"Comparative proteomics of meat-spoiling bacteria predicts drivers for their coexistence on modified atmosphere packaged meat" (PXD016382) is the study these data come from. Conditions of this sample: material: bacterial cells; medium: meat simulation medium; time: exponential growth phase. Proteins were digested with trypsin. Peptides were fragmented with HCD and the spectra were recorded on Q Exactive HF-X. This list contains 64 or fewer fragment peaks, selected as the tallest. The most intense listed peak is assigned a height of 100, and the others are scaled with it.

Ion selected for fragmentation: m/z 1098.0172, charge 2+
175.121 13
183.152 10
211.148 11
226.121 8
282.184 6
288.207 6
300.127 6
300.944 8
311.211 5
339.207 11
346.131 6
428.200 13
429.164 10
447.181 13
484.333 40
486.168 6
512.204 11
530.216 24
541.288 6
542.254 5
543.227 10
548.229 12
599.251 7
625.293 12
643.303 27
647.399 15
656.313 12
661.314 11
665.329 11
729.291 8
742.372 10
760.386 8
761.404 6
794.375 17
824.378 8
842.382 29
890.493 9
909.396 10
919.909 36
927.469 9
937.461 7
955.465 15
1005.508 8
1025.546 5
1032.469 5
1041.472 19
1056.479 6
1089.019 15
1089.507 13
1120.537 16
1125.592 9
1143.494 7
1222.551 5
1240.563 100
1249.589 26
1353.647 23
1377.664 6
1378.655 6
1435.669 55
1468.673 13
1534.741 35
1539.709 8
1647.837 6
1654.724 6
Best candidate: LPAGW[Oxidation]DADLPSFDEGSSTASR, 0.90
Modifications: oxidation on W5
Calculated mass: 2193.9815 Da
Error: +17.5 ppm
Share of listed intensity explained: 50%
Backbone bonds with an ion: 14 of 20
Protein: Transketolase (tkt, A0A1D2K664)
Location: 336-356
Order taken from the database: P10-S11, G15-S20
Fragment annotation: 175.121 (y1+), 665.329 (y7+), 794.375 (y8+), 909.396 (y9+), 1056.479 (y10+), 1240.563 (y12+), 1353.647 (y13+), 1468.673 (y14+), 1539.709 (y15+), 1654.724 (y16+), 1041.472 (y20++), 211.148 (b2+), 282.184 (b3+), 339.207 (b4+), 541.288 (b5+), 656.313 (b6+), 842.382 (b8+), 955.465 (b9+), 1222.551 (y12-H2O+), 919.909 (y17-H2O++), 1032.469 (y20-H2O++), 937.461 (b9-H2O+), 183.152 (a2+), 311.211 (a4+), 927.469 (a9+), 1089.019 (p-H2O++), 1089.507 (p-NH3++), 226.121 (int PAG), 428.200 (int PAGW[Oxidation]), 543.227 (int PAGW[Oxidation]D)